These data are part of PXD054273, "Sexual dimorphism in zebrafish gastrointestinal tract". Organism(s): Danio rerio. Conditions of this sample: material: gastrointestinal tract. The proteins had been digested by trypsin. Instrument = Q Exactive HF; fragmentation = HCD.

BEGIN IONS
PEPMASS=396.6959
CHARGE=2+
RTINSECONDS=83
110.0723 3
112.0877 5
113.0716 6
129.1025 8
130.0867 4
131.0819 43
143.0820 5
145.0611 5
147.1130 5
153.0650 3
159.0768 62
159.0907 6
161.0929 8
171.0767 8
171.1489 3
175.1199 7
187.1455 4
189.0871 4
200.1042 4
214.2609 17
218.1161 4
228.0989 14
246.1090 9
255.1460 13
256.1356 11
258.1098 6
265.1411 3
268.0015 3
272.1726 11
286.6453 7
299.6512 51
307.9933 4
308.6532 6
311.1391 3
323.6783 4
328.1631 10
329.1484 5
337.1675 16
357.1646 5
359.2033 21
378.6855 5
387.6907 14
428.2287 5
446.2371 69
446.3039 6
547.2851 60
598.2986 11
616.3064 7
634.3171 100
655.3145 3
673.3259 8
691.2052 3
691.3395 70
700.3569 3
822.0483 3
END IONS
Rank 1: TGSTSSPR
Match confidence: 99%
Modifications: none
Calculated monoisotopic mass: 791.3773 Da
Cleavages seen: 7 of 7
Protein: chymotrypsin (ctrl, Q66HW9)
Location: 161-168
Measured neutral mass: 791.377 Da
Order not fixed by the main ion series: none
Labelled peaks: y6 634.3171 | y7 691.3395 | y4 446.2371 | b2 159.0768 | y5 547.2851 | a2 131.0819 | y3 359.2033 | y7-H2O(2+) 337.1675 | p-H2O(2+) 387.6907 | b3-H2O 228.0989 | y2-NH3 255.1460 | y2 272.1726 | b3 246.1090 | y7-H2O 673.3259 | internal ST-H2O 171.0767 | internal ST-CO 161.0929 | y1 175.1199 | y6-H2O 616.3064 | y6-H2O(2+) 308.6532 | y4-H2O 428.2287 | b4-H2O 329.1484 | internal GS 145.0611 | immonium R-NH3 112.0877 | internal ST 189.0871 | a3 218.1161 | y5-H2O(2+) 265.1411